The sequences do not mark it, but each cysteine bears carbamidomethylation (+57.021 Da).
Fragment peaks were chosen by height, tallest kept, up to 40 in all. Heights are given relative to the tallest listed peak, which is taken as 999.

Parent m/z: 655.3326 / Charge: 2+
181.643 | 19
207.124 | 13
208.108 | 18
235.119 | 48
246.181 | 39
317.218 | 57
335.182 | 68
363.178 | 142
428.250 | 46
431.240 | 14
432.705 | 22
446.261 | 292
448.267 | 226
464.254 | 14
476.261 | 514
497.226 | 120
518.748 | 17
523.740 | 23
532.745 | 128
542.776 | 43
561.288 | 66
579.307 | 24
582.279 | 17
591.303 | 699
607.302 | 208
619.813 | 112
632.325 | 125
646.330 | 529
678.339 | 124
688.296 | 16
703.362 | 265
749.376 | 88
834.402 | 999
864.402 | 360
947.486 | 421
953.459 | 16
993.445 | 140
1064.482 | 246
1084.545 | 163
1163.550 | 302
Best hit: AGPHIMAADEAVK
Confidence in the match: confident, 99%
Calculated monoisotopic mass: 1308.6496 Da; Mass error: +0.8 ppm; Explained intensity: 99%; Backbone bonds with an ion: 12 of 12; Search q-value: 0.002; Observed mass: 1308.651 Da; Order not shown by the fragments: none
Interpreted peaks: y8 = 834.40 | y11++ = 591.30 | parent-H2O++ = 646.33 | b5 = 476.26 | y9 = 947.49 | b9 = 864.40 | b12 = 1163.55 | y4 = 446.26 | y7 = 703.36 | b11 = 1064.48 | a5 = 448.27 | b6 = 607.30 | y10 = 1084.55 | b4 = 363.18 | b10 = 993.45 | b11++ = 532.75 | y6 = 632.33 | b7 = 678.34 | b10++ = 497.23 | y12++ = 619.81 | b8 = 749.38 | a4 = 335.18 | y5 = 561.29 | y3 = 317.22 | PH internal = 235.12 | y4-H2O = 428.25 | y10++ = 542.78 | y2 = 246.18 | a6 = 579.31 | b11-H2O++ = 523.74 | b9++ = 432.71 | b3-H2O = 208.11 | b12++ = 582.28 | PH-CO internal = 207.12

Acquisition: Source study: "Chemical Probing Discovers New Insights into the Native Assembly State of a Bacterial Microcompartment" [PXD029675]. Organism(s): Salmonella enterica subsp. enterica serovar Typhimurium str. LT2. The sample: strain: LT2; treatment: DSSO cross-linker. Proteins were subjected to digestion with trypsin. Precursors were fragmented using CID; instrument: Orbitrap Fusion Lumos.